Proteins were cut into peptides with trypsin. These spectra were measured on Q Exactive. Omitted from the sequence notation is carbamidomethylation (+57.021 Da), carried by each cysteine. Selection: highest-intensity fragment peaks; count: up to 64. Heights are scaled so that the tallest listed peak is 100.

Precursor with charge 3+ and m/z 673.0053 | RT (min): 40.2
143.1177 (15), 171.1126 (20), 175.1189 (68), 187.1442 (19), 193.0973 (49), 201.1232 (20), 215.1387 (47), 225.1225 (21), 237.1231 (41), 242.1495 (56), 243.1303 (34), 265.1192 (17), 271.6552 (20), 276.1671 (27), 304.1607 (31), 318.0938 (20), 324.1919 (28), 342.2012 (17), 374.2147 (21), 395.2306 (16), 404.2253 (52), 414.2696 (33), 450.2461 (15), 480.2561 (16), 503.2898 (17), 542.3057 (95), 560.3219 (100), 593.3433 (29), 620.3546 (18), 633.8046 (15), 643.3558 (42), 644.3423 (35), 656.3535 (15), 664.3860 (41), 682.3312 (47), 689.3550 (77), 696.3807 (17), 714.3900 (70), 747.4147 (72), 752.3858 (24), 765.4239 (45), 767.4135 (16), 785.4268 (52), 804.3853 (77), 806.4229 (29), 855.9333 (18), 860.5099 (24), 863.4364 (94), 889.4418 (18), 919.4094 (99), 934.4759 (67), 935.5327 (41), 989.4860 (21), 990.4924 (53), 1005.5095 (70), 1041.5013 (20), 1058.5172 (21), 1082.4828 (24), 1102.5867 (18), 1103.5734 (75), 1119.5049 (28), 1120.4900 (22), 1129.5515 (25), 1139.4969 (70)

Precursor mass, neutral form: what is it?
The calculation (m/z − 1.00728) × 3 returns 2015.994 Da.

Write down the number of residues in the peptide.
The peptide is 19 residues long.

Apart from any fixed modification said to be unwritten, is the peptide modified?
No, none to report.

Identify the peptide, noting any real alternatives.
TALHGLATIGYDDEGVQTR (very strong, 99%)

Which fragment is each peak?
int. GL-CO = 143.12, int. GL = 171.11, y1 = 175.12, int. TI-CO = 187.14, int. TI = 215.14, int. GLA = 242.15, y5-H2O++ = 271.66, y2 = 276.17, b8-H2O++ = 374.21, y3 = 404.23, b5 = 480.26, y4 = 503.29, y5-H2O = 542.31, y5 = 560.32, b6 = 593.34, b7 = 664.39, y6 = 689.36, b8-H2O = 747.41, b8 = 765.42, y7 = 804.39, b9-H2O = 860.51, y8 = 919.41, b10 = 935.53, y9 = 1082.48, y10 = 1139.50
Likely interfering peptide: M(ox)KIDANLSDDLAATPAGAAR, charge 3, m/z 673.00; its peaks: y7 = 643.36, y8 = 714.39, y9 = 785.43, b8 = 889.44, b10 = 1119.50